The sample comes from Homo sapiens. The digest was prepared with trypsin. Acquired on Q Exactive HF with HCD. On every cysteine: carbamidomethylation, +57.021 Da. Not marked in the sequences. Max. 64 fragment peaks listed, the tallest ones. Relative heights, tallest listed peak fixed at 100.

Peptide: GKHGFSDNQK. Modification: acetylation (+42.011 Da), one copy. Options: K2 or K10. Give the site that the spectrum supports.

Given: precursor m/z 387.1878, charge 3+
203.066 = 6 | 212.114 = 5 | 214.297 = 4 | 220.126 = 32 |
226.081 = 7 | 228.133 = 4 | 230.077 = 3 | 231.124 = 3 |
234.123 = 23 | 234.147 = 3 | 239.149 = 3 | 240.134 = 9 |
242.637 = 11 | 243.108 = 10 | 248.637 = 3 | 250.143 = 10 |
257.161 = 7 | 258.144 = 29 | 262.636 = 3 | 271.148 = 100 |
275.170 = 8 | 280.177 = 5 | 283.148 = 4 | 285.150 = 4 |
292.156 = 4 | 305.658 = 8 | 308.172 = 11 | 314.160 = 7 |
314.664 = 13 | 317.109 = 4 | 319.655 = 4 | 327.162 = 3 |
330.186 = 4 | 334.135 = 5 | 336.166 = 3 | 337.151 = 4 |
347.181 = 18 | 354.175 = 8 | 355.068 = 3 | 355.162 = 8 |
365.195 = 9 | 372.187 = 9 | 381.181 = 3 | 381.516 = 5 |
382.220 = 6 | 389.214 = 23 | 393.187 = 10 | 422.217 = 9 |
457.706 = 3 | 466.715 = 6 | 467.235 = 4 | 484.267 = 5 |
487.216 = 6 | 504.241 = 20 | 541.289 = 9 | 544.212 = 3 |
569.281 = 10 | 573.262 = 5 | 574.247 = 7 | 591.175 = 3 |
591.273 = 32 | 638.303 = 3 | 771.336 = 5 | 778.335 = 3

The location is K2: GK[Acetyl]HGFSDNQK. K2 fits y3 at 389.214, y4 at 504.241 and y5 at 591.273; the alternative, K10, fails to.

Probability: 95%
Labelled peaks:
ion	m/z
b2	228.133
y2-18	257.161
y2-17	258.144
y2	275.170
b5^2	285.150
internal SDN	317.109
b6-18^2	319.655
b3-18	347.181
b3	365.195
y3-17	372.187
precursor-18^3	381.181
precursor-17^3	381.516
y3	389.214
b4	422.217
y8-18^2	457.706
y8^2	466.715
y4-17	487.216
y4	504.241
a5	541.289
b5	569.281
y5-18	573.262
y5-17	574.247
y5	591.273
b6-18	638.303
b7	771.336
y7-17	778.335